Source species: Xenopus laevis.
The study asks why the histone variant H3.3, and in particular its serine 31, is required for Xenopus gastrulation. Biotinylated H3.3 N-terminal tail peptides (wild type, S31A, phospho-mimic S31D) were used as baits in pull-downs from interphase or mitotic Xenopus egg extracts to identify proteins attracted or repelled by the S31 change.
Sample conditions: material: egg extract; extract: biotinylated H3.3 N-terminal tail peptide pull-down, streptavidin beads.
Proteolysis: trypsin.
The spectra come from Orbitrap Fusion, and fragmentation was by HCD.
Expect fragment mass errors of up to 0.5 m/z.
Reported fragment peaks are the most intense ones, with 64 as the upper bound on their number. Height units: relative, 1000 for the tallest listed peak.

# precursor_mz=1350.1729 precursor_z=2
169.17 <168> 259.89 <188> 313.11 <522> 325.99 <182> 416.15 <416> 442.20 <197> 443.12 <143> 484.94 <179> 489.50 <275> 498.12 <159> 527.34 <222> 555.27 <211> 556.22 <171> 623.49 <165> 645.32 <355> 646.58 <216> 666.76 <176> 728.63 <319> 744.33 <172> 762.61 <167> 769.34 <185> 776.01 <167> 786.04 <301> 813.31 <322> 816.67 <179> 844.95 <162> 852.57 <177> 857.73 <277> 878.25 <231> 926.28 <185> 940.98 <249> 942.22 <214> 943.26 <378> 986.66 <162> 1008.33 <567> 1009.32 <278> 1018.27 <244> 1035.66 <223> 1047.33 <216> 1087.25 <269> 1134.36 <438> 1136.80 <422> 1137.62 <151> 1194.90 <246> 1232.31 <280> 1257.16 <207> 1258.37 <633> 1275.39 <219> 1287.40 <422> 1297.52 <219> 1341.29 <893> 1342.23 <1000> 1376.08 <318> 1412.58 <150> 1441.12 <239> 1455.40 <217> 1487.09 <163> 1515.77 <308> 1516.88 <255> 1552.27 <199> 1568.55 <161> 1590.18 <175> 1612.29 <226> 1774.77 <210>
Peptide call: IAQLEEELEEEQGNTELVNDRLK (almost certain, 99%)
Modifications: none; Error: +0.6 ppm; Matched intensity: 31%; Bonds covered: 11 of 22; Order not fixed by the main ion series: I1-Q3, L4-E5, E11-T15, E16-L17, N19-D20, L22-K23
Assigned peaks: y2 259.89, b3 313.11, y3 416.15, a5 527.34, b5 555.27, y5 645.32, y6 744.33, b7 813.31, b8 926.28, y8 986.66, y17^2 1008.33, y11 or y21^2 1258.37, parent-H2O^2 1341.29, y13 1515.77, y13 M+1 1516.88